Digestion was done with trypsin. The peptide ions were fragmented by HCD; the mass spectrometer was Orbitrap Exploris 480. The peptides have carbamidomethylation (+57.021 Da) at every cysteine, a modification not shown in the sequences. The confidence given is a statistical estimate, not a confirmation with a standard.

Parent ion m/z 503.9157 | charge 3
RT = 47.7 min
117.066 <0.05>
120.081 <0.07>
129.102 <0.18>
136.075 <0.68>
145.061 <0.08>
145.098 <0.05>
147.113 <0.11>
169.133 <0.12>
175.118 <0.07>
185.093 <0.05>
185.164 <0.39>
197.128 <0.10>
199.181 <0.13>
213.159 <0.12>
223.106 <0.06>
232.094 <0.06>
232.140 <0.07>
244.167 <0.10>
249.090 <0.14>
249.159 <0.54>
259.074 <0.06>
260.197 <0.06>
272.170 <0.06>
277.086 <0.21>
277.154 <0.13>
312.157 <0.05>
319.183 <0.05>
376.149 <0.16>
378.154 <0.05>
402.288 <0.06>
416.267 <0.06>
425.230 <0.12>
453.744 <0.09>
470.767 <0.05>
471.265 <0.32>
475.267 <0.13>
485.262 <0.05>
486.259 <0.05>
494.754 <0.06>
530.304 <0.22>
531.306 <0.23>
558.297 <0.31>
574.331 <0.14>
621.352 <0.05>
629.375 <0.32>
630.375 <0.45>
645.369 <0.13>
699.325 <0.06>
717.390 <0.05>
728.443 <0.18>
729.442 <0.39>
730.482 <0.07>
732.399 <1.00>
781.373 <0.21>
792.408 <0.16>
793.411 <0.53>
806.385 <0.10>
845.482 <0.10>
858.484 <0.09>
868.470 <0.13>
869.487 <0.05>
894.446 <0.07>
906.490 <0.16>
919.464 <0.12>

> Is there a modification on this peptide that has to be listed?
Negative.

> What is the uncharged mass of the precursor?
The calculation (m/z − 1.00728) × 3 returns 1508.725 Da.

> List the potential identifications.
{"SGSYPVICEDVRK": "high"}

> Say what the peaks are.
117.066 a2; 129.102 y1-H2O; 136.075 imm Y; 145.061 b2; 147.113 y1; 232.094 b3; 558.297 y9²⁺; 806.385 y6; 919.464 y7
Looks chimeric with: YLSAVVNSR, 2+, precursor 504.78. Ions: 175.118 y1; 277.154 b2; 574.331 y5; 645.369 y6; 732.399 y7; 845.482 y8